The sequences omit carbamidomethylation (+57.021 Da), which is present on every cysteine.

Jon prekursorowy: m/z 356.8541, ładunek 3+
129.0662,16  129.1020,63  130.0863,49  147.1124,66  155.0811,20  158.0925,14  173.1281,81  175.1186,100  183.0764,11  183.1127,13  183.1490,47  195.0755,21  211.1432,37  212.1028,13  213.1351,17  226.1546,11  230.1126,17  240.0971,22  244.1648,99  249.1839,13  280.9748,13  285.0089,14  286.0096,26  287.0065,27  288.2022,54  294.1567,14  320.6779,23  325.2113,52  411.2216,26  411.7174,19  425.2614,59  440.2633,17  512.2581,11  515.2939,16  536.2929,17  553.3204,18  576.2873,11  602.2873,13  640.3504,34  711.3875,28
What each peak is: 175.1186 [y1 +R], 288.2022 [y2 +I], 425.2614 [y3 +H], 213.1351 [y3++], 553.3204 [y4 +Q], 640.3504 [y5 +S], 320.6779 [y5++], 711.3875 [y6 +A], 230.1126 [b2 +TQ], 158.0925 [y1-NH3], 536.2929 [y4-NH3], 411.2216 [y7-H2O++], 411.7174 [y7-NH3++], 212.1028 [b2-H2O]
Peptide: TQQASQHIR
Match confidence: 99%
Monoisotopic mass: 1067.5472 Da
Explained intensity: 36%
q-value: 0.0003
Neutral mass: 1067.540 Da

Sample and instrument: The sample was prepared from Mus musculus. Protein digestion was performed with trypsin. Mass spectrometer: Q Exactive HF. Fragmentation method: HCD.